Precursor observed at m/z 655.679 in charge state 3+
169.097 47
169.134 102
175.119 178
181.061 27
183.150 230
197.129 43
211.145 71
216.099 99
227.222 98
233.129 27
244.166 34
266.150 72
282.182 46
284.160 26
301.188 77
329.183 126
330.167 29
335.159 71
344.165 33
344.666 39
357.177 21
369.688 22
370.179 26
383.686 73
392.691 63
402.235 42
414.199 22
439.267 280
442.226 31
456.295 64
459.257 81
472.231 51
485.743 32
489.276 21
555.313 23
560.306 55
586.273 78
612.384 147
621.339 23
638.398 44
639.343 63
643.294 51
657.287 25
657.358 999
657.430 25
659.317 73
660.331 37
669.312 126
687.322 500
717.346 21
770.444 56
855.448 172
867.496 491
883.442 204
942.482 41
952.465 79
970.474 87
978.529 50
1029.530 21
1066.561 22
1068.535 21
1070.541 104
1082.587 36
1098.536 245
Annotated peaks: y2+ +PK at 244.166; y3+ +G at 301.188; y4+ +T at 402.235; y5+ +G at 459.257; y6+ +T at 560.306; y7+ +P at 657.358; y7++ at 329.183; y8+ +I at 770.444; y9+ +P at 867.496; y11+ +SQ at 1082.587; b3+ +RWE at 472.231; b4+ +N at 586.273; b5+ +T at 687.322; b5++ at 344.165; b6++ +P at 392.691; b7+ +V at 883.442; b7++ at 442.226; b8+ +S at 970.474; b8++ at 485.743; b9+ +Q at 1098.536; y3-NH3+ at 284.160; y7-H2O+ at 639.343; y10-NH3+ at 978.529; y10-H2O++ at 489.276; b5-H2O+ at 669.312; b5-H2O++ at 335.159; b6-H2O++ at 383.686; b8-H2O+ at 952.465; a7+ at 855.448; a8+ at 942.482; a9+ at 1070.541; PV-CO internal at 169.134; PI-CO internal at 183.150; PV internal at 197.129; PI internal at 211.145; NT internal at 216.099; PTGT internal at 357.177; PTGTG internal at 414.199
Interpretation: RWENTPVSQPIPTGTGPK (99%)
Molecular formula: C87H137N25O27
Cleavages seen: 14 of 17
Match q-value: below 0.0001
Protein match: Vacuolar protein-sorting-associated protein 36 (vps36, Q7ZVK4)
Organism: Danio rerio

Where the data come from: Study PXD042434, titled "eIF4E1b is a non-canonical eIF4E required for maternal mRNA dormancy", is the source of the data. Sampled organism(s): Danio rerio. Anti-GFP agarose immunoprecipitation from oocyte or embryo lysates, on-bead tryptic digestion; nanoLC (PepMap C18, 120 min gradient) on Orbitrap Exploris 480 or Orbitrap Eclipse with FAIMS, data-dependent acquisition. Proteolysis: trypsin. Fragmentation method: HCD.